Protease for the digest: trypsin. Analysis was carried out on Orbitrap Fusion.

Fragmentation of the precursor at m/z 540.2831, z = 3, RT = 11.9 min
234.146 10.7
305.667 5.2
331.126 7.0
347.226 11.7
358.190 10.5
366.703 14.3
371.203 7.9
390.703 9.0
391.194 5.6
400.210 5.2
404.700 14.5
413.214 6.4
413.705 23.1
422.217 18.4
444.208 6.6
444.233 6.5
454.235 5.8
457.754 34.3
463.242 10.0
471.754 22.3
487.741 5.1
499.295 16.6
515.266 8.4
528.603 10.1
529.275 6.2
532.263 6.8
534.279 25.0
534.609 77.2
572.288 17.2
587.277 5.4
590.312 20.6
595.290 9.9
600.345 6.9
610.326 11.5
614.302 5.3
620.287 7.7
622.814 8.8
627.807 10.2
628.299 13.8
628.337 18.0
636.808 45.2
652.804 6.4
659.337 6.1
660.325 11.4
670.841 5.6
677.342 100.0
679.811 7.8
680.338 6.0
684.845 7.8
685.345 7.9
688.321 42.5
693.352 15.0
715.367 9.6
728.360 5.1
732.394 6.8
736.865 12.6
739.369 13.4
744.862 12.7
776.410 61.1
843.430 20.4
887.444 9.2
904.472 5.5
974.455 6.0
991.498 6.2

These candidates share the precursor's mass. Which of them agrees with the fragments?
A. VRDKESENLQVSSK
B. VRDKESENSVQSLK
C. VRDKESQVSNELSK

The answer is C. How many b and y ions does each candidate match? 10 for A, 11 for B and 20 for C.

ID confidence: secure
Peak assignments: 677.342 = y6, 534.609 = precursor-NH3+++, 776.410 = y7, 636.808 = b11++, 534.279 = precursor-H2O+++, 413.705 = b7-NH3++, 471.754 = b8++, 590.312 = y5, 843.430 = b7, 422.217 = b7++, 628.337 = b5, 572.288 = b10++, 499.295 = b4, 693.352 = b12++, 628.299 = b11-NH3++, 736.865 = b13++, 347.226 = y3, 610.326 = b5-H2O, 234.146 = y2, 358.190 = b6++, 627.807 = b11-H2O++, 463.242 = b8-NH3++, 715.367 = b6, 887.444 = y8-NH3, 515.266 = b9++, 371.203 = b3, 600.345 = a5, 444.208 = int(ESQV), 413.214 = b7-H2O++, 991.498 = y9, 659.337 = y6-H2O, 904.472 = y8, 305.667 = b5-H2O++, 487.741 = y9-NH3++